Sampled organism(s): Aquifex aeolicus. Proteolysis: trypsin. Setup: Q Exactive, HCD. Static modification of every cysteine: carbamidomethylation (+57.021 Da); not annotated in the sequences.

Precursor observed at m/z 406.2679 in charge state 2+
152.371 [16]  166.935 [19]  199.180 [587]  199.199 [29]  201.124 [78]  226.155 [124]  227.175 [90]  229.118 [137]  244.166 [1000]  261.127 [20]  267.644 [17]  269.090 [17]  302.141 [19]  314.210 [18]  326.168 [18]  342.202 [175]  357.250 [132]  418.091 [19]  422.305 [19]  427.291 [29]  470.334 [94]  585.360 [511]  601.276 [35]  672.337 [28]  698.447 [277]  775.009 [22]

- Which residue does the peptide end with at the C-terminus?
  It is lysine (K).

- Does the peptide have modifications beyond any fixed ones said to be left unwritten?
  Negative.

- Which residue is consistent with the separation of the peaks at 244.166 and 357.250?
  A residue mass of 113.084, that of leucine or isoleucine (L/I), matches the observed gap of 113.084.

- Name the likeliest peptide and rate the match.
  LLDILPK, probability 0.99

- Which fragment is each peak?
  a2	199.180
int. LD-28	201.124
y2-18	226.155
b2	227.175
int. LD	229.118
y2	244.166
a3	314.210
b3	342.202
y3	357.250
y4	470.334
y5	585.360
y6	698.447

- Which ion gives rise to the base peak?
  The signal at m/z 244.166 corresponds to y2, namely the last 2 residues (PK), charge 1+.

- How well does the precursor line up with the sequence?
  Since the calculated m/z is 406.2680, the error works out to -0.3 ppm.

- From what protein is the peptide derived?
  ATP phosphoribosyltransferase regulatory subunit (hisZ, O67223), residues 290 to 296.

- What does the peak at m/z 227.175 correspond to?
  That's b2 at m/z 227.175, in other words the first 2 residues (LL), charge 1+.